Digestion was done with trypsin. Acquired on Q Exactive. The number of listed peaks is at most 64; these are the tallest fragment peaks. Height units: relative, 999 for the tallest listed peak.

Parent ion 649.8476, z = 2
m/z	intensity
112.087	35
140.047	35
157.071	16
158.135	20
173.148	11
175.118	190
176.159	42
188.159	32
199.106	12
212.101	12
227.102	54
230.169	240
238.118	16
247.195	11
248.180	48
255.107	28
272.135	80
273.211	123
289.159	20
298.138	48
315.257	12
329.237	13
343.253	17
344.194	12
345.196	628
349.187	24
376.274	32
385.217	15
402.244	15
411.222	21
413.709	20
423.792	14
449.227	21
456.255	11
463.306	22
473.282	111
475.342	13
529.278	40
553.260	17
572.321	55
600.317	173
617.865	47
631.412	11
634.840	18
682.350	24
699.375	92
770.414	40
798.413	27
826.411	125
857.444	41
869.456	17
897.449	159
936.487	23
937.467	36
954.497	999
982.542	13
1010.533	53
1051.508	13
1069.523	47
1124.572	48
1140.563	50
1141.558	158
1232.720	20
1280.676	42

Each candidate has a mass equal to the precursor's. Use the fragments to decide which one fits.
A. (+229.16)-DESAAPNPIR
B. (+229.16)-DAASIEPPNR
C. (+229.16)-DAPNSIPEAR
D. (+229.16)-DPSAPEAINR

Choice D ((+229.16)-DPSAPEAINR). Series b and y, matched ions: 4 for A, 6 for B, 4 for C and 15 for D.

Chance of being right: 0.99
Assignments: 112.087 = imm R-NH3; 175.118 = y1+; 199.106 = internal PE-CO; 227.102 = internal PE; 230.169 = tag ion; 272.135 = y2-NH3+; 289.159 = y2+; 298.138 = internal APE; 345.196 = b1+; 385.217 = y3-NH3+; 402.244 = y3+; 411.222 = internal PEAI; 456.255 = y4-NH3+; 473.282 = y4+; 529.278 = b3+; 553.260 = internal PSAPEA; 572.321 = a4+; 600.317 = b4+; 682.350 = y6-NH3+; 699.375 = y6+; 770.414 = y7+; 798.413 = a6+; 826.411 = b6+; 857.444 = y8+; 869.456 = a7+; 897.449 = b7+; 936.487 = y9-H2O+; 937.467 = y9-NH3+; 954.497 = y9+; 982.542 = a8+; 1010.533 = b8+; 1124.572 = b9+